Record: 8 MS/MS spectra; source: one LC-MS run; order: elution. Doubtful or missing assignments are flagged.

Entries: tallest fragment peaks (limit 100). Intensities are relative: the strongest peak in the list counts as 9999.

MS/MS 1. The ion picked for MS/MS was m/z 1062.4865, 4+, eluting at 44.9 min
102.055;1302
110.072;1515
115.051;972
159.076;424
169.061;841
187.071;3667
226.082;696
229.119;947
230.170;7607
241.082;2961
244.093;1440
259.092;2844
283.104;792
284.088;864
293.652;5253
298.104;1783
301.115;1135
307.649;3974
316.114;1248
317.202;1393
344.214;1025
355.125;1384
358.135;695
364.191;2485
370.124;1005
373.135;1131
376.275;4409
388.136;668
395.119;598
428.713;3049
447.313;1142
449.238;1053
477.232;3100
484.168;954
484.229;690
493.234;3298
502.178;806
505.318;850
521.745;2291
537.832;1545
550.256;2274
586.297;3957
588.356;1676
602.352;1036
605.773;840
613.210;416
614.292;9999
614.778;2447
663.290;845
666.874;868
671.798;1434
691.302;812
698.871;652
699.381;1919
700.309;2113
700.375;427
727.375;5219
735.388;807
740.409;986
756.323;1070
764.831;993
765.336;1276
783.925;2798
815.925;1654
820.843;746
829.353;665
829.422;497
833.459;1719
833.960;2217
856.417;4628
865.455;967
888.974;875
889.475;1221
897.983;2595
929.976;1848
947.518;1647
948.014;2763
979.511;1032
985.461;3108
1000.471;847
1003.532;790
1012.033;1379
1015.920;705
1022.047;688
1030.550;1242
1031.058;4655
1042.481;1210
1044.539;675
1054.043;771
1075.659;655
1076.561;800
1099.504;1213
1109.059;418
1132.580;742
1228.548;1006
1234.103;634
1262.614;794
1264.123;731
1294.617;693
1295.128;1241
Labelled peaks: 614.292 = b3; 230.170 = whole tag; 727.375 = b4; 856.417 = b5; 376.275 = y1; 307.649 = b3(2+); 586.297 = a3; 187.071 = internal-EG; 493.234 = b6(2+); 985.461 = b6; 477.232 = b2; 428.713 = b5(2+); 241.082 = internal-EE-18; 259.092 = internal-EE; 783.925 = y9-64(2+); 948.014 = y12-64(2+)+i; 897.983 = y11-64(2+); 364.191 = b4(2+); 614.778 = b9(2+); 521.745 = b7(2+); 550.256 = b8(2+); 833.960 = y10-64(2+)+i; 700.309 = b11(2+); 699.381 = a4; 929.976 = y11(2+); 298.104 = internal-EEG-18; 833.459 = y10-64(2+); 588.356 = y3-64; 815.925 = y9(2+); 947.518 = y12-64(2+); 110.072 = imm(H); 244.093 = internal-EN; 671.798 = b10(2+); 317.202 = b1; 102.055 = imm(E); 765.336 = b12(2+)+i; 316.114 = internal-EEG; 1295.128 = y18(2+)+i; 1099.504 = b8; 1042.481 = b7; 301.115 = internal-GEN; 373.135 = internal-EEGG; 756.323 = b12-17(2+); 449.238 = a2; 979.511 = y12(2+); 1228.548 = b9; 370.124 = internal-EEE-18; 764.831 = b12(2+); 115.051 = internal-GG; 865.455 = y10(2+); 229.119 = internal-EV; 666.874 = y7-64(2+); 505.318 = y2; 663.290 = b10-17(2+); 169.061 = internal-EG-18; 605.773 = b9-18(2+); 691.302 = b11-18(2+); 1262.614 = y18-64(2+); 283.104 = internal-GEN-18; 820.843 = b13-17(2+); 226.082 = internal-EN-18; 358.135 = internal-GGEN; 1294.617 = y18(2+); 484.229 = b6-18(2+); 388.136 = internal-EEE; 829.353 = b13(2+); 698.871 = y7(2+); 159.076 = internal-EG-28
Top hit: (tmt)-SC(cam)HLEEGGENGEEGGEEEEVEVSFEEK(tmt)EM(ox)EK(tmt) at M+2 (prob. 99%)
Modified residues: a TMT 6/10/11-plex tag on the N-terminus, carbamidomethylation on C2, a TMT 6/10/11-plex tag on K27, oxidation on M29 and a TMT 6/10/11-plex tag on K31
Calculated monoisotopic mass: 4243.9142 Da
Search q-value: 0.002
Source protein: Ryanodine receptor 1 (Ryr1, E9PZQ0)
Residues the ladder does not order: G14-E19, S23-F24, E25-M29

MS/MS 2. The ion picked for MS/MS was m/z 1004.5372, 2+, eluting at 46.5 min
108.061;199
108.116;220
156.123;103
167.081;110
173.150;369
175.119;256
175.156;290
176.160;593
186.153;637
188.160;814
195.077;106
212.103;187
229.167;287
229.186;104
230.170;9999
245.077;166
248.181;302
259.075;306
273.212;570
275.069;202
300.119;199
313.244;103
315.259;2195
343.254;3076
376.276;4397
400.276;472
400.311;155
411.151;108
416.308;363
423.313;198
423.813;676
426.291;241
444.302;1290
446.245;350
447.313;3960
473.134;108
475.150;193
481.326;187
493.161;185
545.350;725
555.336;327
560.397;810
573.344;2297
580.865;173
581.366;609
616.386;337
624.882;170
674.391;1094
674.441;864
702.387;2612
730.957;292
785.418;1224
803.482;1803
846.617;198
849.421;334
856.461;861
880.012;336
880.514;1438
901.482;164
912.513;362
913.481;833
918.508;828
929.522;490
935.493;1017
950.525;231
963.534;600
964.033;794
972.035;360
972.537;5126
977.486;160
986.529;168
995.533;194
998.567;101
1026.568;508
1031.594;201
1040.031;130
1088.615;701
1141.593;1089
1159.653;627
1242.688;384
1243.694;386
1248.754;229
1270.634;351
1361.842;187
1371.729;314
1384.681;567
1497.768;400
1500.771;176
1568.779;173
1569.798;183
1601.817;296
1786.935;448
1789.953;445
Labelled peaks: 230.170 = whole tag; 972.537 = prec-64(2+); 376.276 = y1; 447.313 = y2; 343.254 = b1; 702.387 = b4; 573.344 = b3; 315.259 = a1; 803.482 = y5; 444.302 = b2; 785.418 = b5-64; 674.391 = a4; 1141.593 = b9-64; 674.441 = y4; 856.461 = b6-64; 913.481 = b7-64; 918.508 = y6; 560.397 = y3; 545.350 = a3; 1088.615 = y8; 1159.653 = y9; 1384.681 = b11-64; 1026.568 = b8-64; 1497.768 = b12-64; 1243.694 = y10-64+i; 1242.688 = y10-64; 416.308 = a2; 1270.634 = b10-64; 849.421 = b5; 555.336 = b3-18; 1371.729 = y11-64; 1601.817 = y13-64; 426.291 = b2-18; 1031.594 = y7; 995.533 = prec-18(2+); 1500.771 = y12-64; 245.077 = internal-DE; 901.482 = y6-17; 977.486 = b7
Top hit: (tmt)-LTEEM(ox)AGLDENIAK(tmt) (prob. 99%)
Modified residues: a TMT 6/10/11-plex tag on the N-terminus, oxidation on M5 and a TMT 6/10/11-plex tag on K14
Calculated monoisotopic mass: 2007.0600 Da
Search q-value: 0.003
Specificity: one end was not made by the enzyme
Residues the ladder does not order: none

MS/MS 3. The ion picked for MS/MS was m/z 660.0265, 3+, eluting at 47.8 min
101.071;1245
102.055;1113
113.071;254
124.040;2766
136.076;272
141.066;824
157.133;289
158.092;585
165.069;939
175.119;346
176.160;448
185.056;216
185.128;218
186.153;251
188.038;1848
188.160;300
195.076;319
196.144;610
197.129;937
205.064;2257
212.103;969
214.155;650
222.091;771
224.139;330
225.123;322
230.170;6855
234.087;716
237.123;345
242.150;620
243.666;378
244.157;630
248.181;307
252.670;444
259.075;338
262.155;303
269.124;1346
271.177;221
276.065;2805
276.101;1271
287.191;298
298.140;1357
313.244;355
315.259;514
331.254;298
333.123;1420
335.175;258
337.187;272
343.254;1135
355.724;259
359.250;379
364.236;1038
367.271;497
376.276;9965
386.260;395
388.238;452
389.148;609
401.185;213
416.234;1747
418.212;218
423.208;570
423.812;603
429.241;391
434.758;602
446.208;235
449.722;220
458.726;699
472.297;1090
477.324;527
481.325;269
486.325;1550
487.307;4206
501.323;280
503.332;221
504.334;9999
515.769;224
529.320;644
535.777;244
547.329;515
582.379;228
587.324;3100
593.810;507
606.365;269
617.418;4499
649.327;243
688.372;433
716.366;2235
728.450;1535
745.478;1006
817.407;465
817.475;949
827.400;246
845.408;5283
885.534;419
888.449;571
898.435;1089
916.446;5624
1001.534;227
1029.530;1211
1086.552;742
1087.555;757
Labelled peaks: 504.334 = y2; 376.276 = y1; 230.170 = whole tag; 916.446 = b6; 845.408 = b5; 617.418 = y3; 487.307 = y2-17; 587.324 = b3; 205.064 = internal-GM(ox); 716.366 = b4; 486.325 = y2-18; 728.450 = y4-17; 333.123 = internal-GM(ox)Q; 276.101 = internal-M(ox)Q; 101.071 = imm(Q); 1029.530 = b7; 343.254 = b1; 102.055 = imm(E); 472.297 = b2; 898.435 = b6-18; 745.478 = y4; 1087.555 = b8+i; 1086.552 = b8; 214.155 = internal-QL-28; 244.157 = y2-17(2+); 242.150 = internal-QL; 888.449 = a6; 315.259 = a1; 252.670 = y2(2+); 688.372 = a4; 885.534 = y6-64; 359.250 = y1-17; 157.133 = internal-AL-28; 827.400 = b5-18; 446.208 = internal-LGM(ox)Q; 1001.534 = a7; 185.128 = internal-AL
Top hit: (tmt)-IEDEQ(deam)ALGM(ox)QLQK(tmt) (prob. 99%)
Modified residues: a TMT 6/10/11-plex tag on the N-terminus, deamidation on Q5, oxidation on M9 and a TMT 6/10/11-plex tag on K13
Calculated monoisotopic mass: 1977.0494 Da
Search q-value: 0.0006
Residues the ladder does not order: none

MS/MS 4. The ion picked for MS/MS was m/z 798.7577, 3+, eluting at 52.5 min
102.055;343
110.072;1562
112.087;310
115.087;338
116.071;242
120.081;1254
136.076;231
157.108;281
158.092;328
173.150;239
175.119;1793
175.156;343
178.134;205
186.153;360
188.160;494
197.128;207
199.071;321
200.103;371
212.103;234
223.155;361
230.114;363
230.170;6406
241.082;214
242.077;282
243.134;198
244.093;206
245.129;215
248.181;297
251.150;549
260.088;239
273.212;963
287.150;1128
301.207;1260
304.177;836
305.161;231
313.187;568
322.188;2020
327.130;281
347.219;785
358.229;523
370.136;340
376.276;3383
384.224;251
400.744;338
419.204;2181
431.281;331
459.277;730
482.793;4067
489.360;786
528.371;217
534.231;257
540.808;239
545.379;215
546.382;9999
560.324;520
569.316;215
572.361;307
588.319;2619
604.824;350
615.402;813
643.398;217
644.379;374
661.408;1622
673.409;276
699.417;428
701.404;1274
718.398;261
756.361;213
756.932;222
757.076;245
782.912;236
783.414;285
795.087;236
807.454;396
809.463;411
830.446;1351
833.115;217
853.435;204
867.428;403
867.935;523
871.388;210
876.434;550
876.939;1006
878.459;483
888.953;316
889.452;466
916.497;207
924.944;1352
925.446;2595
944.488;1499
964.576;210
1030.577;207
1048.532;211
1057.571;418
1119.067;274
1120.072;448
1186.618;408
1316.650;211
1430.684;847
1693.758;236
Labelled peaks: 546.382 = y3; 230.170 = whole tag; 482.793 = y6(2+); 376.276 = y1; 588.319 = b4; 925.446 = b14(2+)+i; 419.204 = internal-DFR; 661.408 = y4; 944.488 = b7; 924.944 = b14(2+); 830.446 = b6; 701.404 = b5; 301.207 = b1; 120.081 = imm(F); 273.212 = a1; 1430.684 = b11; 304.177 = internal-FR; 489.360 = y2; 459.277 = b3; 358.229 = b2; 867.935 = b13(2+)+i; 560.324 = a4; 1057.571 = b8; 1186.618 = b9; 867.428 = b13(2+); 644.379 = y4-17; 604.824 = y8(2+); 102.055 = imm(E); 400.744 = y5-17(2+); 431.281 = a3; 112.087 = imm(R-17); 783.414 = y11(2+)+i; 673.409 = a5; 534.231 = internal-DFRD; 782.912 = y11(2+); 528.371 = y3-18; 643.398 = y4-18; 964.576 = y6; 916.497 = a7; 244.093 = internal-EN; 243.134 = internal-Q(deam)I
Top hit: (tmt)-AGTQ(deam)IENIEEDFRDGLK(tmt) (prob. 99%)
Modified residues: a TMT 6/10/11-plex tag on the N-terminus, deamidation on Q4 and a TMT 6/10/11-plex tag on K17
Calculated monoisotopic mass: 2393.2480 Da
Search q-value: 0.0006
Source protein: Alpha-actinin-1 (Actn1, Q7TPR4)
Residues the ladder does not order: E10-D11, F12-R13

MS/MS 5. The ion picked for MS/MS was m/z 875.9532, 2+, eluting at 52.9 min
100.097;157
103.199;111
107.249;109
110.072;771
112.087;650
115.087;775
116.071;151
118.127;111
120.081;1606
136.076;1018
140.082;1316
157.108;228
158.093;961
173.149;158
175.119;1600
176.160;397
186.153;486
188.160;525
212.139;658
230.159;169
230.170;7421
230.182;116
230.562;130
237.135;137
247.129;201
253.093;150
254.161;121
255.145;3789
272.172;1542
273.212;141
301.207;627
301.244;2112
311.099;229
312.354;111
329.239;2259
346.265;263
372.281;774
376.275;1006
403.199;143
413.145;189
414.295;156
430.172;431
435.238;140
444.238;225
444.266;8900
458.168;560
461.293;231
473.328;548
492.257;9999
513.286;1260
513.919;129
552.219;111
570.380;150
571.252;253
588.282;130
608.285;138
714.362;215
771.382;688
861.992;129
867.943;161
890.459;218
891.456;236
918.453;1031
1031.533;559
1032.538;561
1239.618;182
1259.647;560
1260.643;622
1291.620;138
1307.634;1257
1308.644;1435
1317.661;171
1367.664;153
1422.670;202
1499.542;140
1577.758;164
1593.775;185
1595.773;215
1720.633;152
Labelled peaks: 492.257 = y4; 444.266 = b2; 230.170 = whole tag; 255.145 = y2-17; 329.239 = b1; 301.244 = a1; 120.081 = imm(F); 175.119 = y1; 272.172 = y2; 1308.644 = y12+i; 513.286 = b3; 1307.634 = y12; 918.453 = b7; 136.076 = imm(Y); 158.093 = y1-17; 771.382 = b6; 112.087 = imm(R-17); 1260.643 = b10+i; 1032.538 = b8+i; 1259.647 = b10; 1031.533 = b8; 891.456 = a7+i; 157.108 = y1-18; 890.459 = a7; 714.362 = b5; 1422.670 = y13; 435.238 = y3; 254.161 = y2-18
Top hit: (tmt)-VDS(-h2o)SNGFLIDGYPR (prob. 80%); or (tmt)-VDSS(-h2o)NGFLIDGYPR (prob. 5%)
Too few site-determining ions to place the modification firmly.
Source protein: Adenylate kinase isoenzyme 1 (Ak1, Q9R0Y5)

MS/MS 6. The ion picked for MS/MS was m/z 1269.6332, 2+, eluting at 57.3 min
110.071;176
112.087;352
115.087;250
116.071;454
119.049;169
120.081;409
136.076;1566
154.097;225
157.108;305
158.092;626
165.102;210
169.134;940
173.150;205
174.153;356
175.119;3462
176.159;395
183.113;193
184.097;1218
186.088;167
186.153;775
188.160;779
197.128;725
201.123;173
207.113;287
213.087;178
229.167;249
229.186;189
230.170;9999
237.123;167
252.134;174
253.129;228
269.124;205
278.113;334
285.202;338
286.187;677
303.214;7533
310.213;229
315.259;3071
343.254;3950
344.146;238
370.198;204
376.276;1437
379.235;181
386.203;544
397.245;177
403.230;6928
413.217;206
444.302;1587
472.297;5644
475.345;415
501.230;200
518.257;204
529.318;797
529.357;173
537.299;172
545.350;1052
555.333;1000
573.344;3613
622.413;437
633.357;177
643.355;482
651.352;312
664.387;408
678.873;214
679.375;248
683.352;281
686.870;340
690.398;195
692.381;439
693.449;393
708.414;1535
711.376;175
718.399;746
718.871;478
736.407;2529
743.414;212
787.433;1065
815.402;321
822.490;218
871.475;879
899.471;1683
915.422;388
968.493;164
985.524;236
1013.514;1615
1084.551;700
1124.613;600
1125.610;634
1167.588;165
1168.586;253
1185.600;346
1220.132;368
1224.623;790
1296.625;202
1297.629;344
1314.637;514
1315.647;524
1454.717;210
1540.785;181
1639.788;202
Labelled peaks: 230.170 = whole tag; 403.230 = y2; 472.297 = b2; 343.254 = b1; 573.344 = b3; 175.119 = y1; 315.259 = a1; 736.407 = b4; 899.471 = b5; 1013.514 = b6; 444.302 = a2; 136.076 = imm(Y); 708.414 = a4; 545.350 = a3; 555.333 = b3-18; 169.134 = internal-PV-28; 871.475 = a5; 1224.623 = y9; 718.399 = b4-18; 197.128 = internal-PV; 1084.551 = b7; 158.092 = y1-17; 386.203 = y2-17; 1315.647 = b9+i; 1314.637 = b9; 120.081 = imm(F); 915.422 = y6; 112.087 = imm(R-17); 1185.600 = b8; 278.113 = internal-YN; 157.108 = y1-18; 344.146 = internal-DK(succ); 985.524 = a6; 310.213 = internal-PVI; 1454.717 = y11; 518.257 = y3; 1296.625 = b9-18; 1639.788 = y13; 501.230 = y3-17; 183.113 = internal-IS-18; 397.245 = internal-PVIS; 201.123 = internal-IS; 186.088 = internal-NA; 1167.588 = b8-18
Top hit: (tmt)-LETYYNATEPVISFYDK(succ)R (prob. 85%); or something else (prob. 15%)
Modified residues: a TMT 6/10/11-plex tag on the N-terminus and succinylation on K17
Calculated monoisotopic mass: 2537.2529 Da
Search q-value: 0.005
Source protein: Adenylate kinase isoenzyme 1 (Ak1, Q9R0Y5)
Residues the ladder does not order: P10-I12, S13-Y15

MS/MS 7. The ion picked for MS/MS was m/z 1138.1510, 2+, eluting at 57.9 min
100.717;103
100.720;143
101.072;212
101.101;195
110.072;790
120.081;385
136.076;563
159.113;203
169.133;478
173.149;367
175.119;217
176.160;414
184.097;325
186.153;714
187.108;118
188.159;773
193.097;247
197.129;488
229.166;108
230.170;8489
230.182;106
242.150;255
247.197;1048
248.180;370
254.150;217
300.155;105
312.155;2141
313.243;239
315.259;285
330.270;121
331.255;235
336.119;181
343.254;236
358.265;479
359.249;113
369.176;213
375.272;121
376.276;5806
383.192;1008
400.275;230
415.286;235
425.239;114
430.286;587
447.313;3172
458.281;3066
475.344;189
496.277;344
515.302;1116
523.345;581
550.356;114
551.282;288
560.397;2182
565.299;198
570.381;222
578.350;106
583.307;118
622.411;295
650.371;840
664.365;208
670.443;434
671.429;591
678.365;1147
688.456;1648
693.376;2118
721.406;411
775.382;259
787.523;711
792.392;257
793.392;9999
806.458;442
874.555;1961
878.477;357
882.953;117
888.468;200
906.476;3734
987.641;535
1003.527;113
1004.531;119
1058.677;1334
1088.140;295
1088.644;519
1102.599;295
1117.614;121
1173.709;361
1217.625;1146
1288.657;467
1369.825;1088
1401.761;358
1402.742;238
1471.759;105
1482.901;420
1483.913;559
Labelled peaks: 793.392 = b4; 230.170 = whole tag; 376.276 = y1; 906.476 = b5; 447.313 = y2; 458.281 = b1; 560.397 = y3; 312.155 = internal-PVD; 874.555 = y6; 688.456 = y4; 1058.677 = y8; 678.365 = b3; 1217.625 = b8; 515.302 = b2; 1369.825 = y11; 383.192 = internal-PVDA; 650.371 = a3; 787.523 = y5; 671.429 = y4-17; 430.286 = a1; 136.076 = imm(Y); 1483.913 = y12+i; 987.641 = y7; 197.129 = internal-PV; 358.265 = y1-18; 169.133 = internal-PV-28; 1288.657 = b9; 670.443 = y4-18; 1482.901 = y12; 1173.709 = y9; 878.477 = a5; 496.277 = internal-PVDAI; 1102.599 = b7; 775.382 = b4-18; 242.150 = internal-QL; 101.072 = imm(Q); 159.113 = internal-SV-28; 888.468 = b5-18; 336.119 = internal-GYD; 1004.531 = b6+i; 187.108 = internal-SV; 583.307 = internal-PVDAIS; 425.239 = internal-DLPV; 359.249 = y1-17; 1003.527 = b6; 578.350 = y9-18(2+); 1471.759 = b11-17; 300.155 = internal-DAI
Top hit: (tmt)-K(succ)GYDLPVDAISVQLAK(tmt) (prob. 90%)
Modified residues: a TMT 6/10/11-plex tag on the N-terminus, succinylation on K1 and a TMT 6/10/11-plex tag on K16
Calculated monoisotopic mass: 2274.2877 Da
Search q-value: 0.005
Source protein: Nebulin (Neb, A0A571BF58)
Residues the ladder does not order: none

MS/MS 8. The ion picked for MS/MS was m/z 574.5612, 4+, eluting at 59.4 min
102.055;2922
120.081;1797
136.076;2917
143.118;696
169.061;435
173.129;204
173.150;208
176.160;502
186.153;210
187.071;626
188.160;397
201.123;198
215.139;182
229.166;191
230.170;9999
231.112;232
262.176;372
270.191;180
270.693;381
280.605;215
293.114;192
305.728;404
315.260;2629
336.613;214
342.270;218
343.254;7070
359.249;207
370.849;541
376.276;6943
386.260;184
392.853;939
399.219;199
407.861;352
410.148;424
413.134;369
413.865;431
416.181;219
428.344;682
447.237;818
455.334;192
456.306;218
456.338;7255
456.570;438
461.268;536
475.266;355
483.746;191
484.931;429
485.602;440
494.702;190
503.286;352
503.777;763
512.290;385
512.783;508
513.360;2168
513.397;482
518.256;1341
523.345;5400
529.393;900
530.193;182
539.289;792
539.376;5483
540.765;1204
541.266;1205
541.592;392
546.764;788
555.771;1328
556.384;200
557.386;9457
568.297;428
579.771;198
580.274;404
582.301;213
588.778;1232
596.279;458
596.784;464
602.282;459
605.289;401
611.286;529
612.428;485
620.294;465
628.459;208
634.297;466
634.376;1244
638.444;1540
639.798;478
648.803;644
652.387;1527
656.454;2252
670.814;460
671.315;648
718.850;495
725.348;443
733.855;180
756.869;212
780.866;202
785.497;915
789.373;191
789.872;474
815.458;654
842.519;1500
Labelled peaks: nothing assigned
Top hit: not identified

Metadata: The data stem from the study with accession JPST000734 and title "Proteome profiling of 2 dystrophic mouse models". Species: Mus musculus. Sample conditions: strain: C57BL/6 background; material: tibialis anterior muscle; health: mixed: healthy and Duchenne muscular dystrophy models; time: 16 weeks of age; multiplexed genotypes: wild type, mdx, mdx52 (3 mice each); fraction: IEF fraction 17. enzyme=trypsin. MS instrument: Q Exactive | fragmentation: HCD.